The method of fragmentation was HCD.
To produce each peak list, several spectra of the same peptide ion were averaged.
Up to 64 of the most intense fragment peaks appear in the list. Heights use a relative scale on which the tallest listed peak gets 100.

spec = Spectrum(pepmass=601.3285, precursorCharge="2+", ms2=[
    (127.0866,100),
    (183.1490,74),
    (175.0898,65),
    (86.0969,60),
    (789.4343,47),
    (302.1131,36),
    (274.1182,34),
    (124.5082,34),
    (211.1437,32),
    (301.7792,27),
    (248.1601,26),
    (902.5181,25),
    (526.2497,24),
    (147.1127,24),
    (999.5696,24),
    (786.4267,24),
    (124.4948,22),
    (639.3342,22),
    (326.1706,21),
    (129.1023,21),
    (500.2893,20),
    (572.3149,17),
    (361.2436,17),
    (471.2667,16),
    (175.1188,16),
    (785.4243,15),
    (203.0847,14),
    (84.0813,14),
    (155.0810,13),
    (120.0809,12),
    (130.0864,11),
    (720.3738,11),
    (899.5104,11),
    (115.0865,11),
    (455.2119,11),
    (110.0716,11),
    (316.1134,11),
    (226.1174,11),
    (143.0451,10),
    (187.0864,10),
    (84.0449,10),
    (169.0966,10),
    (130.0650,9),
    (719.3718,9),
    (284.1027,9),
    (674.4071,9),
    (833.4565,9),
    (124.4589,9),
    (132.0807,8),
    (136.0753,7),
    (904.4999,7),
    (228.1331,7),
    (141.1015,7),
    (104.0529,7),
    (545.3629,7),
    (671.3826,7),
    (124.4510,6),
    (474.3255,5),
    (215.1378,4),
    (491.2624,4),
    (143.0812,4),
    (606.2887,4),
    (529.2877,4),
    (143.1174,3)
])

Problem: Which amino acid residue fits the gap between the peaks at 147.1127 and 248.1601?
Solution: gap=101.0474; residue=threonine (T); residue mass=101.0477

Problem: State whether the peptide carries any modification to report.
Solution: None.

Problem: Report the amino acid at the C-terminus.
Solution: That is lysine (K).

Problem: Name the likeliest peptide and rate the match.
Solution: AMPLDEAIITK (firm, 99%)

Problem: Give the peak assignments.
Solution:
84.0449,Imm-E-18
84.0813,Imm-K-17
86.0969,Imm-L/I
104.0529,Imm-M
129.1023,y_1-18
130.0864,y_1-17
147.1127,y_1
175.0898,a_2
203.0847,b_2
248.1601,y_2
316.1134,DEA internal
326.1706,PLD internal
361.2436,y_3
455.2119,PLDE internal
474.3255,y_4
500.2893,y_9(2+)
526.2497,PLDEA internal
545.3629,y_5
639.3342,PLDEAI internal
674.4071,y_6
789.4343,y_7
902.5181,y_8
999.5696,y_9